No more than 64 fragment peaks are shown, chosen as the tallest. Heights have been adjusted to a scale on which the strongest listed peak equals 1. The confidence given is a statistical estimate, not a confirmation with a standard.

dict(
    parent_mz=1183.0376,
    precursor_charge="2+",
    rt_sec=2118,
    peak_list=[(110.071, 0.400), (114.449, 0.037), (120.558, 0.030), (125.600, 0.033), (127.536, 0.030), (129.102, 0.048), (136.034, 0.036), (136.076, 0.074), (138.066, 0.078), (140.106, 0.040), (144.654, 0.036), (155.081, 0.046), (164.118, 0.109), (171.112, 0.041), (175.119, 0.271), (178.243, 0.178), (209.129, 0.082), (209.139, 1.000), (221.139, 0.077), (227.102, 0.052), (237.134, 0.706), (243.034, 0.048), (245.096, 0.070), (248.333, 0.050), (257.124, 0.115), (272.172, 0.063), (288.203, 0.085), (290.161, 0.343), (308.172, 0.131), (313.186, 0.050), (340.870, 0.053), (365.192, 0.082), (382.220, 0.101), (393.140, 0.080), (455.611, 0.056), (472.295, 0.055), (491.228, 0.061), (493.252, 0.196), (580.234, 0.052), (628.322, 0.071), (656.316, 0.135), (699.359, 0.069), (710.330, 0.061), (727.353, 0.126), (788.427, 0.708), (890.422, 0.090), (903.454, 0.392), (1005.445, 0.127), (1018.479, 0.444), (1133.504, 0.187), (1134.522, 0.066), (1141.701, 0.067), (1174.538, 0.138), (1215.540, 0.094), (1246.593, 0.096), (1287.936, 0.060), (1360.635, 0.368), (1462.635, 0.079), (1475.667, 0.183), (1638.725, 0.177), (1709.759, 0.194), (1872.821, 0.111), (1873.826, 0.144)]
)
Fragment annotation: y1 +R at 175.119; y2 +L at 288.203; y7 at 788.427; y8 +D at 903.454; y9 +D at 1018.479; y10 +D at 1133.504; y11 +L at 1246.593; y12 +N at 1360.635; y13 +D at 1475.667; y14 +Y at 1638.725; y15 +A at 1709.759; y16 +Y at 1872.821; b2 +HV at 237.134; b3 +A at 308.172; b4 +G at 365.192; b5 +Q at 493.252; b6 +Y at 656.316; b7 +A at 727.353; b8 +Y at 890.422; b9 +D at 1005.445; b13 at 1462.635; b3-H2O at 290.161; b7-NH3 at 710.330; b11-NH3 at 1215.540; a2 at 209.139; a6 at 628.322; a7 at 699.359; p-NH3^2 at 1174.538; int. VA at 171.112; int. AGQ at 257.124; int. YDN at 393.140; imm. H at 110.071; imm. Y at 136.076; y16 13C at 1873.826
Candidate peptides: {"HVAGQYAYDNLDDDGE[+14.0157]AQTLR": "85%", "another sequence or form": "15%"}
Modifications: methylation on E16
Chemical formula: C100H149N29O38
Mass error: -0.5 ppm
Matched intensity: 81%
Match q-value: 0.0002
Measured neutral mass: 2364.061 Da

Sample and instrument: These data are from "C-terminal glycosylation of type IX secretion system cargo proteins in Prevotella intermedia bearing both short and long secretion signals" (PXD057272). Material from Prevotella intermedia ATCC 25611 = DSM 20706 was analysed. Sample conditions: strain: ATCC 25611; medium: brain-heart infusion and tryptic soy broth with hemin, vitamin K and cysteine; time: 24 h growth. Digestion protease: trypsin. Acquisition was done on Orbitrap Fusion Lumos.